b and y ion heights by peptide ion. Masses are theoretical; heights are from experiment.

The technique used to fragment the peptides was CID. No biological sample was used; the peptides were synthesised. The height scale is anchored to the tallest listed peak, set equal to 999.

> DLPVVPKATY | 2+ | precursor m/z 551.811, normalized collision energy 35
-----
229.118|20 <b2>
425.239|10 <b4>
437.755|999 <y8(2+)>
461.274|10 <b9(2+)>
524.308|70 <b5>
579.314|90 <y5>
678.382|50 <y6>
874.503|50 <y8>
921.540|10 <b9>
-----

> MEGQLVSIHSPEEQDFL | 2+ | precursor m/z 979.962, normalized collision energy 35
-----
318.112|20 <b3>
394.197|10 <y3>
446.170|60 <b4>
522.256|70 <y4>
541.769|40 <b10(2+)>
551.246|10 <y9(2+)>
559.254|70 <b5>
651.298|70 <y5>
654.816|20 <b12(2+)>
658.323|280 <b6>
700.838|20 <y12(2+)>
719.338|50 <b13(2+)>
745.355|40 <b7>
757.380|70 <y13(2+)>
780.341|60 <y6>
783.367|160 <b14(2+)>
821.410|80 <y14(2+)>
840.880|859 <b15(2+)>
849.920|290 <y15(2+)>
858.439|170 <b8>
877.394|200 <y7>
914.415|999 <b16(2+)>
964.426|100 <y8>
995.498|100 <b9>
1082.530|200 <b10>
1101.485|340 <y9>
1179.583|20 <b11>
1214.569|130 <y10>
1301.601|969 <y11>
1308.625|160 <b12>
1400.669|200 <y12>
1437.668|180 <b13>
1513.753|90 <y13>
1565.726|70 <b14>
1680.753|40 <b15>
1698.833|10 <y15>
-----

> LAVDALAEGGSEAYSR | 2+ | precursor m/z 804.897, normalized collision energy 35
-----
262.151|80 <y2>
284.197|10 <b3>
399.224|50 <b4>
413.688|20 <y8(2+)>
425.214|230 <y3>
470.261|110 <b5>
496.251|210 <y4>
513.728|10 <y10(2+)>
583.345|200 <b6>
625.294|160 <y5>
654.382|200 <b7>
712.326|290 <y6>
769.348|390 <y7>
783.425|390 <b8>
826.369|999 <y8>
840.446|150 <b9>
897.468|100 <b10>
955.412|659 <y9>
984.500|60 <b11>
1026.449|719 <y10>
1113.542|70 <b12>
1139.533|220 <y11>
1184.579|150 <b13>
1210.570|70 <y12>
1325.597|70 <y13>
1347.643|130 <b14>
1434.675|30 <b15>
-----

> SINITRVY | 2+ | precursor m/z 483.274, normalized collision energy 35
-----
182.081|390 <y1>
201.123|270 <b2>
281.150|190 <y2>
315.166|180 <b3>
343.203|90 <b6(2+)>
383.216|270 <y6(2+)>
392.737|190 <b7(2+)>
428.250|260 <b4>
437.251|130 <y3>
439.758|20 <y7(2+)>
529.298|70 <b5>
538.298|619 <y4>
651.382|210 <y5>
685.399|290 <b6>
765.425|999 <y6>
784.468|859 <b7>
-----

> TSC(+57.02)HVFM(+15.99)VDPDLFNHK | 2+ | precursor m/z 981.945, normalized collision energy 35
-----
398.215|30 <y3>
486.177|40 <b4>
545.283|40 <y4>
585.245|200 <b5>
658.367|160 <y5>
732.313|100 <b6>
773.394|10 <y6>
807.890|70 <y13(2+)>
840.363|10 <b14(2+)>
870.447|999 <y7>
879.349|110 <b7>
887.906|80 <y14(2+)>
908.893|170 <b15(2+)>
931.422|20 <y15(2+)>
985.474|10 <y8>
1084.542|90 <y9>
1093.444|839 <b9>
1190.497|10 <b10>
1231.578|70 <y10>
1305.524|120 <b11>
1378.646|200 <y11>
1418.608|40 <b12>
1477.714|40 <y12>
1565.676|40 <b13>
1679.719|30 <b14>
-----

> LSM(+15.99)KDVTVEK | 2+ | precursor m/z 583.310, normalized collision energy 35
-----
276.155|233 <y2>
348.159|33 <b3>
375.224|100 <y3>
476.271|266 <y4>
483.252|699 <y8(2+)>
510.258|67 <b9(2+)>
526.768|999 <y9(2+)>
575.340|666 <y5>
591.281|100 <b5>
690.349|599 <b6>
791.397|100 <b7>
818.462|366 <y7>
890.465|233 <b8>
965.497|100 <y8>
1019.508|233 <b9>
-----

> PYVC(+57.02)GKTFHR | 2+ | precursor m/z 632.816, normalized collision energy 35
-----
261.123|402 <b2>
312.178|85 <y2>
360.192|171 <b3>
453.224|219 <y7(2+)>
459.246|183 <y3>
502.758|999 <y8(2+)>
520.222|158 <b4>
545.761|24 <b9(2+)>
560.294|536 <y4>
577.244|49 <b5>
584.290|682 <y9(2+)>
688.389|134 <y5>
705.339|195 <b6>
745.410|646 <y6>
806.387|49 <b7>
905.441|999 <y7>
953.455|73 <b8>
1004.509|512 <y8>
1090.514|426 <b9>
1167.573|37 <y9>
-----

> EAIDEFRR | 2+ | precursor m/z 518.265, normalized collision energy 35
-----
175.119|230 <y1>
201.087|120 <b2>
304.169|999 <y4(2+)>
314.171|80 <b3>
331.220|30 <y2>
361.683|120 <y5(2+)>
418.225|140 <y6(2+)>
429.198|110 <b4>
431.209|40 <b7(2+)>
453.743|549 <y7(2+)>
478.288|170 <y3>
558.241|30 <b5>
607.331|220 <y4>
705.309|300 <b6>
722.358|70 <y5>
835.442|80 <y6>
861.410|210 <b7>
906.479|30 <y7>
-----

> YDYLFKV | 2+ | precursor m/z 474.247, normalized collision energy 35
-----
246.181|170 <y2>
279.098|549 <b2>
335.202|30 <y5(2+)>
393.250|400 <y3>
415.708|999 <b6(2+)>
442.161|320 <b3>
506.334|350 <y4>
555.245|170 <b4>
669.397|939 <y5>
702.313|519 <b5>
784.424|120 <y6>
830.408|300 <b6>
-----

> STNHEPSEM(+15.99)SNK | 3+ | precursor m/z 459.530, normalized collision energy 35
-----
189.087|147 <b2>
248.115|29 <y4(2+)>
261.156|59 <y2>
285.119|59 <b5(2+)>
312.637|59 <y5(2+)>
333.646|88 <b6(2+)>
348.188|147 <y3>
377.162|147 <b7(2+)>
404.679|294 <y7(2+)>
440.189|118 <b4>
441.683|999 <b8(2+)>
495.223|353 <y4>
515.201|88 <b9(2+)>
537.730|59 <y9(2+)>
558.717|88 <b10(2+)>
569.231|206 <b5>
594.751|970 <y10(2+)>
615.738|176 <b11(2+)>
624.266|294 <y5>
645.275|147 <y11(2+)>
711.298|118 <y6>
753.316|29 <b7>
808.351|88 <y7>
-----

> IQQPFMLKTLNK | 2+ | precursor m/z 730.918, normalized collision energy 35
-----
242.150|100 <b2>
261.156|30 <y2>
370.208|120 <b3>
374.240|10 <y3>
475.287|90 <y4>
546.318|20 <y9(2+)>
600.844|200 <b10(2+)>
603.382|100 <y5>
610.347|110 <y10(2+)>
614.330|10 <b5>
657.866|20 <b11(2+)>
674.376|80 <y11(2+)>
716.466|70 <y6>
745.370|30 <b6>
847.507|60 <y7>
858.454|60 <b7>
986.549|20 <b8>
994.575|50 <y8>
1087.597|20 <b9>
1091.628|999 <y9>
1200.681|70 <b10>
1219.687|230 <y10>
1314.724|40 <b11>
-----

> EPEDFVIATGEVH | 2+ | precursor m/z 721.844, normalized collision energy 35
-----
227.103|10 <b2>
255.145|60 <y2>
356.145|10 <b3>
384.188|40 <y3>
441.209|290 <y4>
471.172|10 <b4>
542.257|440 <y5>
544.275|10 <y10(2+)>
608.796|30 <y11(2+)>
613.294|999 <y6>
618.241|40 <b5>
657.322|50 <y12(2+)>
726.378|100 <y7>
825.446|370 <y8>
830.393|70 <b7>
901.430|40 <b8>
972.515|130 <y9>
1002.478|30 <b9>
1087.542|40 <y10>
1188.542|10 <b11>
1216.584|10 <y11>
1287.610|20 <b12>
-----

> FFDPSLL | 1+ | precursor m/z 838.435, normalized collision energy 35
-----
410.171|20 <b3>
429.271|350 <y4>
544.298|100 <y5>
594.256|40 <b5>
707.340|999 <b6>
-----

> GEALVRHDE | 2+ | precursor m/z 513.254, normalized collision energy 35
-----
187.071|200 <b2>
258.108|300 <b3>
263.087|110 <y2>
328.162|20 <y5(2+)>
371.193|100 <b4>
382.214|80 <b7(2+)>
384.704|160 <y6(2+)>
400.146|160 <y3>
420.222|999 <y7(2+)>
439.728|839 <b8(2+)>
470.261|70 <b5>
484.743|40 <y8(2+)>
556.247|440 <y4>
626.362|190 <b6>
655.316|470 <y5>
763.421|200 <b7>
768.400|200 <y6>
839.437|160 <y7>
878.448|10 <b8>
-----